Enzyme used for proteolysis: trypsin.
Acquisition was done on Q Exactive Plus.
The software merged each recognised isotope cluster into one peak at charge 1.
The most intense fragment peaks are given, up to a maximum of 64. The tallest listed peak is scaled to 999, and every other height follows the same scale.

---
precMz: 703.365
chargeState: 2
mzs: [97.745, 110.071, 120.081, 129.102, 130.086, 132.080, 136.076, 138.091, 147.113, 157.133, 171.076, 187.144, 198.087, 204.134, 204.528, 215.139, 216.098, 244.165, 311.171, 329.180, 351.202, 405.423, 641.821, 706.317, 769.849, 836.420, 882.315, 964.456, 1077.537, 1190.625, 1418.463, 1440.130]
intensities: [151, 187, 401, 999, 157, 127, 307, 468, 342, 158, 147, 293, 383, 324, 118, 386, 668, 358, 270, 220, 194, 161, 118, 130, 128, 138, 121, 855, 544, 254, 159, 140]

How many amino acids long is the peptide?
Peptide length = 12 residues.

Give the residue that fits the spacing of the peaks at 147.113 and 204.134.
Gap of 57.021 observed, consistent with residue mass 57.021 for glycine (G).

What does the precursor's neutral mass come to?
M = (m/z − 1.00728) × 2 = 1404.715 Da.

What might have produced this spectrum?
1. NTILSQHNFFGK - 99%

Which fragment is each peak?
imm. H 110.071 | imm. F 120.081 | y1-H2O+ 129.102 | y1-NH3+ 130.086 | y1+ 147.113 | int TI-CO 187.144 | b2-H2O+ 198.087 | y2+ 204.134 | int TI 215.139 | b2+ 216.098 | b3-H2O+ 311.171 | b3+ 329.180 | y3+ 351.202 | y8+ 964.456 | y9+ 1077.537 | y10+ 1190.625